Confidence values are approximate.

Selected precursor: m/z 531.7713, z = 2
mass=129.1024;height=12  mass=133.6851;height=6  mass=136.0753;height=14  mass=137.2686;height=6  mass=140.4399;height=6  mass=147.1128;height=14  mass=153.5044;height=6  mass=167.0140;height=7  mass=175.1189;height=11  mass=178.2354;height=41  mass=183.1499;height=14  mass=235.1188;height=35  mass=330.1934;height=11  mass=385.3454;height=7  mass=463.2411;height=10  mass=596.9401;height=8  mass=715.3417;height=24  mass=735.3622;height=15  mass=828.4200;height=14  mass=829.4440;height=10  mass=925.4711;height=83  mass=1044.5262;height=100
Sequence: HPLFGSNYK
Confidence: firm
Modifications: none | Formula: C50H71N13O13 | Bond coverage: 4 of 8
Fragment ions: 129.1024 y1-H2O, 136.0753 Y immonium, 147.1128 y1, 235.1188 b2, 330.1934 b3-H2O, 463.2411 y8^2, 715.3417 y6, 735.3622 b7-H2O, 828.4200 y7, 925.4711 y8

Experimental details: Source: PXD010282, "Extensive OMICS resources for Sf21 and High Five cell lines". The study's record names Spodoptera frugiperda and Trichoplusia ni. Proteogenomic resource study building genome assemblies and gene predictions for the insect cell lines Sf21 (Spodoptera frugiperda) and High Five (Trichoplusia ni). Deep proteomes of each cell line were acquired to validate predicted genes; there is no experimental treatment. The sample: strain: High Five; material: cells; extract: tryptic peptides, high pH reversed-phase prefractionated; method: MaxQuant Andromeda peak list, HCD FTMS. The proteins were cleaved with trypsin. These are deconvoluted peaks, so an ion of higher charge, the precursor included, can appear at its 1+ m/z.